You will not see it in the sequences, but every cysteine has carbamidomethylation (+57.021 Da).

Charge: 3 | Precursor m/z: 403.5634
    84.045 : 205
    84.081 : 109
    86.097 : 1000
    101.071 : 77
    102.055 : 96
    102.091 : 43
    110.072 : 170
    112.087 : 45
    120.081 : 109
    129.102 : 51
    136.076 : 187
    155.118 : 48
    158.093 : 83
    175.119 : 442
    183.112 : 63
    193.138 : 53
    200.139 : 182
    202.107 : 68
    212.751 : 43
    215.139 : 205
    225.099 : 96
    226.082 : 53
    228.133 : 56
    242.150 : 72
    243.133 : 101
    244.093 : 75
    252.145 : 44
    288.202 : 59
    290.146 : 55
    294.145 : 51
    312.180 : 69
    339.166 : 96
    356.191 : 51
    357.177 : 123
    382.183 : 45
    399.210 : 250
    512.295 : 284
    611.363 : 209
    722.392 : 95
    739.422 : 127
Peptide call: LENLQVLSHR 99%
Calculated mass: 1207.6673 Da
Intensity explained: 81%
Bonds covered: 8 of 9
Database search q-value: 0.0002
Order not shown by the fragments: L1-E2
Annotated peaks: immonium E-H2O 84.045, immonium L/I 86.097, immonium Q 101.071, immonium E 102.055, immonium H 110.072, immonium R-NH3 112.087, y1-NH3 158.093, y1 175.119, int. NL-CO 200.139, a2 215.139, int. SH 225.099, int. EN-H2O 226.082, int. NL 228.133, int. LQ 242.150, b2 243.133, int. EN 244.093, y2 312.180, b3-H2O 339.166, int. NLQ 356.191, b3 357.177, y3-NH3 382.183, y3 399.210, y4 512.295, y5 611.363, y6-NH3 722.392, y6 739.422

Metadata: In terms of species, the sample is from Hyphomicrobium sp. MC8b. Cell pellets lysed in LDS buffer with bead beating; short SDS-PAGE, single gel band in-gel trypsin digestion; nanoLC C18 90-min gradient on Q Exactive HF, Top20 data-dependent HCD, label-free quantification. The sample: strain: MC8b; material: cells; medium: mineral minimal medium; time: exponential phase; genome: PRJEB40967. Proteins were digested with trypsin. Instrument for these spectra: Q Exactive HF.